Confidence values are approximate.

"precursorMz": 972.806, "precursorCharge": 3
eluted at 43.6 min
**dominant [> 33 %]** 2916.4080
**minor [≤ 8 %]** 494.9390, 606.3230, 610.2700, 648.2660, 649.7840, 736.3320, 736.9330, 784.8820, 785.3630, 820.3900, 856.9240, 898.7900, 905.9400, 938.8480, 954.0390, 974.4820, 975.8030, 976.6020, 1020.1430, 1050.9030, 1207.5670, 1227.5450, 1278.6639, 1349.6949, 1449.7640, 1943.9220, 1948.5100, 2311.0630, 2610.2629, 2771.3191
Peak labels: y5 606.3230 | b5-H2O 610.2700 | b10 1227.5450 | b20 2311.0630 | b23 2610.2629 | precursor 2916.4080
Leading candidate: HQNTFLHDSFQNVAAVC[+57.0215]DLLSIVC[+57.0215]K
Est. probability: 0.60
Precursor neutral mass: 2915.396 Da

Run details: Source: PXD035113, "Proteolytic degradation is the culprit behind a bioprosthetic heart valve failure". The sample originates from Homo sapiens. Protease for the digest: trypsin. Measurements were performed with maXis as the instrument.